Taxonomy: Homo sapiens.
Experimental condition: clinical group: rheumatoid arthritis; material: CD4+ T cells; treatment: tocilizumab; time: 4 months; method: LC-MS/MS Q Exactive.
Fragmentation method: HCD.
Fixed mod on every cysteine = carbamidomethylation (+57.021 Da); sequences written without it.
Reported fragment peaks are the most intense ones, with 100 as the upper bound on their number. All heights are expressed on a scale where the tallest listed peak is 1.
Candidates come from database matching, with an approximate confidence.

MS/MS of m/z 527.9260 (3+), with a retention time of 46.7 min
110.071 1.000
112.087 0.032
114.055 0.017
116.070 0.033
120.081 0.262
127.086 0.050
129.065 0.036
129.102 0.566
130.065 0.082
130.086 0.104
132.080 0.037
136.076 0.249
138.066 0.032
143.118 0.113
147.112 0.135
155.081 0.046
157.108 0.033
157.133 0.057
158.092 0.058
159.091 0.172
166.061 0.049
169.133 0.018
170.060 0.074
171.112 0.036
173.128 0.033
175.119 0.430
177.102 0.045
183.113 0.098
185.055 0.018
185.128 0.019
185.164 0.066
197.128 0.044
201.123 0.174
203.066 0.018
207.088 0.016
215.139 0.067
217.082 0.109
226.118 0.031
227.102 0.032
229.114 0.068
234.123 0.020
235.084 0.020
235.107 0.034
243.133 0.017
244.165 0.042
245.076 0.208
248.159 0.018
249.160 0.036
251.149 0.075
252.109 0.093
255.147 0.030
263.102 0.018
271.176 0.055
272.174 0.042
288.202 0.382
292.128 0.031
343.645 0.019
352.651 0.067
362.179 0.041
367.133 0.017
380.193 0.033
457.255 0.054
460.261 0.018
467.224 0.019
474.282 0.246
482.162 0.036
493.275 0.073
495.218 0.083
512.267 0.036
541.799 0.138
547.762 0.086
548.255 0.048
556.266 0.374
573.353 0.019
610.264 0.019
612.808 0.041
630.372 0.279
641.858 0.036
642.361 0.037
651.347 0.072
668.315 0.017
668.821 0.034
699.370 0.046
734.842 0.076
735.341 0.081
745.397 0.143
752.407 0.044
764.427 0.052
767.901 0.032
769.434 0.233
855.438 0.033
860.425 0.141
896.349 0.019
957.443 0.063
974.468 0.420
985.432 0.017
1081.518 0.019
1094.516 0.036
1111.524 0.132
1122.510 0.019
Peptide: IDEIHNDDGVWLR
Confidence in the match: very high, 99%
Modified residues: none; Precursor mass error: -1.4 ppm; Share of listed intensity explained: 57%; Bond coverage: 11 of 12; Species: Homo sapiens; Residues whose order the peaks leave open: D2-E3
Peak assignments: immonium H (110.071); immonium R-NH3 (112.087); y1-H2O (157.108); y1-NH3 (158.092); immonium W (159.091); y1 (175.119); a2 (201.123); int(EI-CO) (215.139); int(DE-CO) (217.082); int(EI) (243.133); int(DE) (245.076); int(IH) (251.149); int(HN) (252.109); y2-NH3 (271.176); y2 (288.202); int(EIH-H2O) (362.179); int(HND) (367.133); int(EIH) (380.193); y3-NH3 (457.255); y3 (474.282); int(HNDD) (482.162); int(DEIH) (495.218); y9^2 (556.266); y4 (573.353); y10^2 (612.808); y5 (630.372); y11-NH3^2 (668.821); y12^2 (734.842); y12^2 iso1 (735.341); y6 (745.397); y7 (860.425); y8-NH3 (957.443); y8 (974.468); y9 (1111.524)